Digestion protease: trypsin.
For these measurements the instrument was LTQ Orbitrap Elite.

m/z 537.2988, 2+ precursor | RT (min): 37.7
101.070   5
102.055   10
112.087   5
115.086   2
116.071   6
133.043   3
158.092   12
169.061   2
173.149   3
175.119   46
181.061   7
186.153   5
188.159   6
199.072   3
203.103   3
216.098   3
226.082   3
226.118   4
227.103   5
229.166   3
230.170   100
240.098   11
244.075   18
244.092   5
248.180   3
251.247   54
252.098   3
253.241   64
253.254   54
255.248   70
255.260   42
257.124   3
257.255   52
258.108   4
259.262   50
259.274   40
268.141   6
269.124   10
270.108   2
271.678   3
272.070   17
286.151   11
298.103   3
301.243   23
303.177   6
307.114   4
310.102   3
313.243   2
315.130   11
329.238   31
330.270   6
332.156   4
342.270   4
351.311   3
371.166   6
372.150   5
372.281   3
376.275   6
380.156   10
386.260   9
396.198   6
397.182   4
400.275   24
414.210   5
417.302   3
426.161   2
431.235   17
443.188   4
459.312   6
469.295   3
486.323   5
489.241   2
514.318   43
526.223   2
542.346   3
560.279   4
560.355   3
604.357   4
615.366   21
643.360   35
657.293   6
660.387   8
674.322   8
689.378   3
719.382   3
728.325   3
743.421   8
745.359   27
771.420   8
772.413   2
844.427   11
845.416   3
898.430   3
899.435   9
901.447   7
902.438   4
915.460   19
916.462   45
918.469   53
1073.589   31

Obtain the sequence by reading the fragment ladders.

Neutral mass 1072.583 Da (precursor m/z 537.2988, 2+).

y ladder, read from the C-terminal end, beginning with water plus a proton (19.018):
y1 175.119: +156.101 = R
y2 303.177: +128.058 = Q
y3 431.235: +128.058 = Q
y4 560.279: +129.044 = E
y5 674.322: +114.043 = N
y6 745.359: +71.037 = A
Mass difference, last y ion to MH+: 328.23 = V with the terminal +229.16

Stepping through the b ions from the N-terminus, beginning from a proton (1.007):
b1 329.238: +328.231 = V with the terminal +229.16
b2 400.275: +71.037 = A
b3 514.318: +114.043 = N
b4 643.360: +129.042 = E
b5 771.420: +128.060 = Q
What is left from the last b ion to MH+ less water: 284.16 = a mass that would fit Q + R

The match is the peptide [+229.1629]-VANEQQR. Its calculated mass is 1072.583 Da.

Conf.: almost certain
Fragment assignments: 101.07 imm(Q); 102.06 imm(E); 112.09 imm(R-NH3); 158.09 y1-NH3; 175.12 y1; 230.17 cleaved tag; 286.15 y2-NH3; 301.24 a1; 303.18 y2; 315.13 internal ANE; 329.24 b1; 372.15 internal NEQ; 372.28 a2; 400.28 b2; 414.21 y3-NH3; 431.24 y3; 443.19 internal ANEQ; 486.32 a3; 514.32 b3; 560.28 y4; 615.37 a4; 643.36 b4; 657.29 y5-NH3; 674.32 y5; 728.33 y6-NH3; 743.42 a5; 745.36 y6; 771.42 b5; 1073.59 prec